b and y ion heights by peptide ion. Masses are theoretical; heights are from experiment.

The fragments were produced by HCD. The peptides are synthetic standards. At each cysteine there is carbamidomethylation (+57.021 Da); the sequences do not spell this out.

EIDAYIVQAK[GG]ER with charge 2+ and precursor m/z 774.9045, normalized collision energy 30
175.1190 (Intensität 70) [y1]
243.1339 (Intensität 70) [b2]
304.1616 (Intensität 70) [y2]
358.1609 (Intensität 180) [b3]
422.7354 (Intensität 10) [y6 2+]
429.1980 (Intensität 240) [b4]
479.2774 (Intensität 10) [y7 2+]
546.2994 (Intensität 130) [y3]
560.8091 (Intensität 10) [y8 2+]
592.2613 (Intensität 210) [b5]
617.3365 (Intensität 310) [y4]
653.8411 (Intensität 10) [y10 2+]
705.3454 (Intensität 60) [b6]
745.3951 (Intensität 549) [y5]
804.4138 (Intensität 10) [b7]
844.4636 (Intensität 999) [y6]
957.5476 (Intensität 689) [y7]
1120.6110 (Intensität 340) [y8]
1191.6481 (Intensität 110) [y9]
1306.6750 (Intensität 180) [y10]

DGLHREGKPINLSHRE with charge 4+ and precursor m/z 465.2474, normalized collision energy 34
148.0604 (Intensität 200) [y1]
173.0557 (Intensität 70) [b2]
221.1139 (Intensität 110) [y3 2+]
264.6299 (Intensität 150) [y4 2+]
286.1397 (Intensität 20) [b3]
290.1535 (Intensität 50) [b5 2+]
304.1616 (Intensität 90) [y2]
321.1719 (Intensität 80) [y5 2+]
322.5103 (Intensität 50) [y8 3+]
354.6748 (Intensität 20) [b6 2+]
368.5367 (Intensität 20) [b10 3+]
378.1934 (Intensität 70) [y6 2+]
383.1855 (Intensität 20) [b7 2+]
384.2158 (Intensität 20) [y10 3+]
406.5510 (Intensität 30) [b11 3+]
423.1987 (Intensität 20) [b4]
427.2299 (Intensität 20) [y11 3+]
434.7354 (Intensität 40) [y7 2+]
441.2205 (Intensität 549) [y3]
444.2457 (Intensität 90) [b12 3+]
447.2330 (Intensität 190) [b8 2+]
473.2564 (Intensität 30) [b13 3+]
479.2637 (Intensität 140) [y12 3+]
483.2618 (Intensität 240) [y8 2+]
518.9427 (Intensität 40) [b14 3+]
524.9500 (Intensität 569) [y13 3+]
528.2525 (Intensität 999) [y4]
552.3015 (Intensität 170) [b10 2+]
562.6447 (Intensität 140) [y14 3+]
570.9764 (Intensität 10) [b15 3+]
575.8200 (Intensität 30) [y10 2+]
579.2997 (Intensität 50) [b5]
581.6518 (Intensität 110) [y15 3+]
609.3229 (Intensität 180) [b11 2+]
640.3413 (Intensität 20) [y11 2+]
641.3365 (Intensität 250) [y5]
665.8649 (Intensität 20) [b12 2+]
708.3423 (Intensität 10) [b6]
755.3795 (Intensität 190) [y6]
765.3638 (Intensität 10) [b7]
868.4636 (Intensität 20) [y7]
893.4588 (Intensität 40) [b8]
965.5163 (Intensität 20) [y8]

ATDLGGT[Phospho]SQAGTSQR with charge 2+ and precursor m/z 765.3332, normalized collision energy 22
173.0921 (Intensität 60) [b2]
175.1190 (Intensität 180) [y1]
288.1190 (Intensität 470) [b3]
303.1775 (Intensität 120) [y2]
390.2096 (Intensität 450) [y3]
401.2031 (Intensität 320) [b4]
458.2245 (Intensität 150) [b5]
491.2572 (Intensität 130) [y4]
515.2460 (Intensität 110) [b6]
548.2787 (Intensität 779) [y5]
565.2353 (Intensität 140) [y11 2+]
619.3158 (Intensität 609) [y6]
621.7773 (Intensität 599) [y12 2+]
679.2908 (Intensität 480) [y13 2+]
729.8146 (Intensität 100) [y14 2+]
747.3744 (Intensität 350) [y7]
783.2921 (Intensität 60) [b8]
834.4064 (Intensität 270) [y8]
911.3506 (Intensität 220) [b9]
982.3878 (Intensität 300) [b10]
1015.4204 (Intensität 120) [y9]
1039.4092 (Intensität 50) [b11]
1072.4419 (Intensität 340) [y10]
1129.4634 (Intensität 999) [y11]
1140.4569 (Intensität 130) [b12]
1242.5474 (Intensität 50) [y12]

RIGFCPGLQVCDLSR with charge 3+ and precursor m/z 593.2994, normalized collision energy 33
175.1190 (Intensität 190) [y1]
262.1510 (Intensität 90) [y2]
270.1924 (Intensität 20) [b2]
317.6601 (Intensität 140) [b5 2+]
325.6500 (Intensität 80) [y5 2+]
327.2139 (Intensität 30) [b3]
366.1865 (Intensität 40) [b6 2+]
375.1842 (Intensität 40) [y6 2+]
375.2350 (Intensität 280) [y3]
394.6972 (Intensität 180) [b7 2+]
439.2134 (Intensität 10) [y7 2+]
451.2393 (Intensität 60) [b8 2+]
474.2823 (Intensität 200) [b4]
490.2620 (Intensität 220) [y4]
515.2686 (Intensität 40) [b9 2+]
564.8028 (Intensität 40) [b10 2+]
572.7926 (Intensität 90) [y10 2+]
634.3130 (Intensität 669) [b5]
650.2927 (Intensität 809) [y5]
731.3657 (Intensität 20) [b6]
749.3610 (Intensität 819) [y6]
788.3872 (Intensität 999) [b7]
877.4196 (Intensität 579) [y7]
901.4713 (Intensität 310) [b8]
990.5037 (Intensität 90) [y8]
1029.5299 (Intensität 180) [b9]
1047.5251 (Intensität 70) [y9]
1128.5983 (Intensität 30) [b10]
1144.5779 (Intensität 70) [y10]

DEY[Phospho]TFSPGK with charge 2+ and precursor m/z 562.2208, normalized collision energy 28
147.1128 (Intensität 140) [y1]
204.1343 (Intensität 130) [y2]
245.0768 (Intensität 400) [b2]
301.1870 (Intensität 999) [y3]
388.2191 (Intensität 430) [y4]
488.1065 (Intensität 210) [b3]
504.7073 (Intensität 30) [y8 2+]
535.2875 (Intensität 200) [y5]
589.1542 (Intensität 110) [b4]
636.3351 (Intensität 450) [y6]
823.2546 (Intensität 40) [b6]
879.3648 (Intensität 849) [y7]
1008.4074 (Intensität 10) [y8]

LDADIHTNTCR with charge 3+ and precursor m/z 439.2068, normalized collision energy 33
175.1190 (Intensität 220) [y1]
229.1183 (Intensität 190) [b2]
300.1554 (Intensität 20) [b3]
335.1496 (Intensität 40) [y2]
394.6770 (Intensität 719) [y6 2+]
415.1823 (Intensität 30) [b4]
436.1973 (Intensität 100) [y3]
451.2191 (Intensität 220) [y7 2+]
508.7325 (Intensität 110) [y8 2+]
544.2511 (Intensität 190) [y9 2+]
550.2402 (Intensität 320) [y4]
571.2507 (Intensität 10) [b10 2+]
601.7646 (Intensität 300) [y10 2+]
651.2879 (Intensität 999) [y5]
788.3468 (Intensität 539) [y6]
901.4308 (Intensität 60) [y7]
1016.4578 (Intensität 30) [y8]

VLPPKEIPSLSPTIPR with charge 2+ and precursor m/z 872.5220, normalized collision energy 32
175.1190 (Intensität 10) [y1]
213.1598 (Intensität 30) [b2]
272.1717 (Intensität 20) [y2]
583.3562 (Intensität 10) [y5]
664.4028 (Intensität 10) [b6]
669.3930 (Intensität 20) [y12 2+]
670.3882 (Intensität 10) [y6]
717.9194 (Intensität 60) [y13 2+]
766.4457 (Intensität 999) [y14 2+]
777.4869 (Intensität 20) [b7]
967.5571 (Intensität 250) [y9]
1080.6411 (Intensität 40) [y10]
1209.6837 (Intensität 40) [y11]
1337.7787 (Intensität 20) [y12]
1434.8315 (Intensität 70) [y13]
1531.8843 (Intensität 20) [y14]

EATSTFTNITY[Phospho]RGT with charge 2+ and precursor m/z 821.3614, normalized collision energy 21
201.0870 (Intensität 70) [b2]
302.1347 (Intensität 160) [b3]
333.1881 (Intensität 110) [y3]
389.1667 (Intensität 80) [b4]
490.2144 (Intensität 120) [b5]
576.2178 (Intensität 250) [y4]
576.7579 (Intensität 40) [y9 2+]
627.2817 (Intensität 110) [y10 2+]
637.2828 (Intensität 110) [b6]
670.7977 (Intensität 150) [y11 2+]
677.2654 (Intensität 999) [y5]
721.3216 (Intensität 450) [y12 2+]
733.3216 (Intensität 200) [b12 2+]
738.3304 (Intensität 110) [b7]
761.8323 (Intensität 310) [b13 2+]
790.3495 (Intensität 410) [y6]
852.3734 (Intensität 100) [b8]
904.3924 (Intensität 549) [y7]
965.4575 (Intensität 230) [b9]
1005.4401 (Intensität 869) [y8]
1066.5051 (Intensität 80) [b10]
1152.5085 (Intensität 639) [y9]
1253.5562 (Intensität 310) [y10]
1340.5883 (Intensität 200) [y11]
1441.6359 (Intensität 50) [y12]